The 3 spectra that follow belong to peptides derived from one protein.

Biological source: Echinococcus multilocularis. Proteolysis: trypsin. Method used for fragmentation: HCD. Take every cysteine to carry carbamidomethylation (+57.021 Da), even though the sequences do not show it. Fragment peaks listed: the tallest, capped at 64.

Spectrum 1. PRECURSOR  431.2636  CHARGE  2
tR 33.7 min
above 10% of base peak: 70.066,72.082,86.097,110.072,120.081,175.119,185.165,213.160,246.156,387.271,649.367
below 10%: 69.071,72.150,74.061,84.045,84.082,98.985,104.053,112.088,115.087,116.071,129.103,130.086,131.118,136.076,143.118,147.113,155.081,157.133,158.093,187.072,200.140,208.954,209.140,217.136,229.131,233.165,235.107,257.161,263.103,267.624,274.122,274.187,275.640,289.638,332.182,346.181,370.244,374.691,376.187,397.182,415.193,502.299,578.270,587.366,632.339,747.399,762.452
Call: VIFDLVR
Estimated confidence: very high, 99%
Competing matches: nothing close
Fragment annotation:
72.082  imm(V)
86.097  imm(L/I)
112.088  imm(R-17)
120.081  imm(F)
158.093  y1-17
175.119  y1
185.165  a2
213.160  b2
235.107  int(FD-28)
257.161  y2-17
263.103  int(FD)
274.187  y2
370.244  y3-17
376.187  int(IFD)
387.271  y3
502.299  y4
632.339  y5-17
649.367  y5
762.452  y6

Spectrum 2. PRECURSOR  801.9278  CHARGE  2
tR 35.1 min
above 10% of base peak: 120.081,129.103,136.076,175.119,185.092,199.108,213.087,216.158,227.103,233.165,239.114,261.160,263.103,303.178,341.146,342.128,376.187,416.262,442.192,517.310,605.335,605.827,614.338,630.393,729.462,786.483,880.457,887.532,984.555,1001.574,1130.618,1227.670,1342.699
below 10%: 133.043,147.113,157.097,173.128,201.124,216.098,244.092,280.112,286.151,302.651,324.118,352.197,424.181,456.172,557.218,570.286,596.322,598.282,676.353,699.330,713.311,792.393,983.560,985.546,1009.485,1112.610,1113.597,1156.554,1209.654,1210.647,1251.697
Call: LFDPENTGVITLQR
Estimated confidence: very high, 99%
Competing matches: nothing close
Fragment annotation:
120.081  imm(F)
129.103  int(GV-28)
157.097  int(GV)
175.119  y1
185.092  int(DP-28)
199.108  int(PE-28)
213.087  int(DP)
216.098  int(NT)
227.103  int(PE)
233.165  a2
244.092  int(EN)
261.160  b2
263.103  int(FD)
286.151  y2-17
303.178  y2
324.118  int(DPE-18)
341.146  int(PEN)
342.128  int(DPE)
376.187  b3
416.262  y3
442.192  int(PENT)
456.172  int(DPEN)
517.310  y4
598.282  int(PENTGV)
605.335  y11-18^2
605.827  y11-17^2
614.338  y11^2
630.393  y5
729.462  y6
786.483  y7
887.532  y8
983.560  y9-18
984.555  y9-17
1001.574  y9
1112.610  y10-18
1113.597  y10-17
1130.618  y10
1209.654  y11-18
1210.647  y11-17
1227.670  y11
1342.699  y12

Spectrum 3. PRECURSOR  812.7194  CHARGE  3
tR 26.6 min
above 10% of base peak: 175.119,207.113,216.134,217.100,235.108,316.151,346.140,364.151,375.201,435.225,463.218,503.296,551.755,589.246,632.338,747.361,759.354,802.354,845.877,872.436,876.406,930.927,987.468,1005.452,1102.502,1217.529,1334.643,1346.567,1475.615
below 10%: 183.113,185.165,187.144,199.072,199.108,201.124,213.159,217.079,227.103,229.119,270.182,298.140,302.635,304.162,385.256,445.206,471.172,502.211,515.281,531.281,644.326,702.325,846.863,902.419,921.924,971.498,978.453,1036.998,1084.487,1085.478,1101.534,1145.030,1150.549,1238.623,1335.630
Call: FSEVLGLSKEEDPEEDEKAER
Estimated confidence: very high, 99%
Competing matches: nothing close
Fragment annotation:
175.119  y1
183.113  int(LS-18)
185.165  int(VL-28)
199.108  int(PE-28)
201.124  int(LS)
207.113  a2
213.159  int(VL)
216.134  int(SK)
217.100  b2-18
227.103  int(PE)
229.119  int(EV)
235.108  b2
270.182  int(VLG)
298.140  int(SEV-18)
304.162  y2
316.151  int(SEV)
346.140  b3-18
364.151  b3
375.201  y3
435.225  a4
445.206  b4-18
463.218  b4
471.172  int(EEDP)
502.211  int(KEED)
503.296  y4
551.755  y9^2
632.338  y5
747.361  y6
802.354  y13^2
845.877  y14^2
876.406  y7
902.419  y15^2
921.924  y16-18^2
930.927  y16^2
978.453  y17-18^2
987.468  y17^2
1005.452  y8
1036.998  y18^2
1084.487  y9-18
1085.478  y9-17
1101.534  y19^2
1102.502  y9
1145.030  y20^2
1217.529  y10
1334.643  b12
1346.567  y11
1475.615  y12

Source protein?
Tegumental antigen (EmuJ_001193900, A0A068XYS2).

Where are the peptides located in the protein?
LFDPENTGVITLQR (45-58), FSEVLGLSKEEDPEEDEKAER (59-79), VIFDLVR (104-110).

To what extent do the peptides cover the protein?
24%, that is 42 of 177 residues.